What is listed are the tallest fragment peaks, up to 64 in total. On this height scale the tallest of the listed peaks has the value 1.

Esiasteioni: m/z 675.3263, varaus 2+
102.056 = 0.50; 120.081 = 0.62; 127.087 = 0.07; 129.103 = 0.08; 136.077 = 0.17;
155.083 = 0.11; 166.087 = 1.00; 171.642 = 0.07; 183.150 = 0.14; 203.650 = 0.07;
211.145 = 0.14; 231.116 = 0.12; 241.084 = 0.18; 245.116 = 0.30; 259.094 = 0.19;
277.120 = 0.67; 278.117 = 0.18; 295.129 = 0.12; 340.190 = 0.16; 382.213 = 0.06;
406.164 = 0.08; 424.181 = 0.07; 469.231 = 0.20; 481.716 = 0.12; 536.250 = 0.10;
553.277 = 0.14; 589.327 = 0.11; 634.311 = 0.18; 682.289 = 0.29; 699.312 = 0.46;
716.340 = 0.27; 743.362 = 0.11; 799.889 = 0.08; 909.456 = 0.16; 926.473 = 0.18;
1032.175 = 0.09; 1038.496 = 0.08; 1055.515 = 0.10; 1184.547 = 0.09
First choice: GPLGNNYPIEEF
Est. probability: 0.99
Modifications: none; Molecular formula: C62H88N14O20; Explained intensity: 81%; Backbone bonds with an ion: 6 of 11; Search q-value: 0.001; Protein: NAD(P)H-flavin reductase (SAMN02745219_00969, A0A1M6DM10); Peptide ends: one end was not made by the enzyme
Ions assigned:
166.087 y1
295.129 y2
634.311 y5
155.083 b2
553.277 b6
716.340 b7
926.473 b9
1055.515 b10
1184.547 b11
277.120 y2-H2O
406.164 y3-H2O
536.250 b6-NH3
699.312 b7-NH3
909.456 b9-NH3
1038.496 b10-NH3
127.087 a2
183.150 internal PL-CO
211.145 internal PL
241.084 internal EE-H2O
259.094 internal EE
278.117 internal NY
340.190 internal PIE
382.213 internal PLGN
469.231 internal PIEE
102.056 imm. E
120.081 imm. F
136.077 imm. Y

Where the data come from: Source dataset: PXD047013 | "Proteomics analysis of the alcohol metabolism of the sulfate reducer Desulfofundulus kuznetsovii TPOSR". Taxon: Desulfofundulus sp. TPOSR. The sample: strain: TPOSR (DSM 110707); genome: GCF_011393055.1; material: cells; treatment: methanol (20 mM) as electron donor; time: mid-exponential phase. The proteins were cleaved with trypsin. Mass spectrometer Orbitrap Exploris 480, fragmentation HCD.